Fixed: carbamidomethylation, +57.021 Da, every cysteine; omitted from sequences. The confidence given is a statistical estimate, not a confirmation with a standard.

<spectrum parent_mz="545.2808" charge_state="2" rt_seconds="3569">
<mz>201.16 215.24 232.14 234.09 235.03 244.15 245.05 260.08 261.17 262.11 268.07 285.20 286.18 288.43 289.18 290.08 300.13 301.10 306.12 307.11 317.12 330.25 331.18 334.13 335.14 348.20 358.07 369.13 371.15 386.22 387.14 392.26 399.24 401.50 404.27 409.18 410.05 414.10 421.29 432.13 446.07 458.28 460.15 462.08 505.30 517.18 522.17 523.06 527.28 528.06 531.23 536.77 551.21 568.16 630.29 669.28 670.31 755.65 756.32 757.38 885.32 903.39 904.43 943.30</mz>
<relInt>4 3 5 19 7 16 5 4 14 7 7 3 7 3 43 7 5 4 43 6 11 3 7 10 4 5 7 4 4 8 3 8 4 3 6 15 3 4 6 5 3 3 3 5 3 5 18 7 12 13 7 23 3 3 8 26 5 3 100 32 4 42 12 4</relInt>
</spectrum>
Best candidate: WFSFLFSR
ID confidence: very strong, 99%
Modifications: none
Elemental formula: C56H72N12O11
Intensity explained: 50%
Backbone bonds with an ion: 5 of 7
Taxon: Bacillus subtilis
Fragment ions:
* 244.15 = y2-H2O
* 306.12 = a2
* 334.13 = b2
* 409.18 = y3
* 410.05 = y3 13C
* 505.30 = y4-NH3
* 522.17 = y4
* 523.06 = y4 13C
* 568.16 = b4
* 669.28 = y5
* 670.31 = y5 13C
* 756.32 = y6
* 757.38 = y6 13C
* 885.32 = y7-H2O
* 903.39 = y7
* 904.43 = y7 13C

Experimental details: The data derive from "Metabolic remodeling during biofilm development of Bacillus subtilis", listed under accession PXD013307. In terms of species, the sample is from Bacillus subtilis subsp. subtilis NCIB 3610 = ATCC 6051 = DSM 10. Sample details: strain: NCIB 3610; material: pellicle biofilm cells; time: 28 h. The proteins had been digested by trypsin. Acquired with HCD fragmentation. Expect fragment mass errors of up to 0.5 m/z.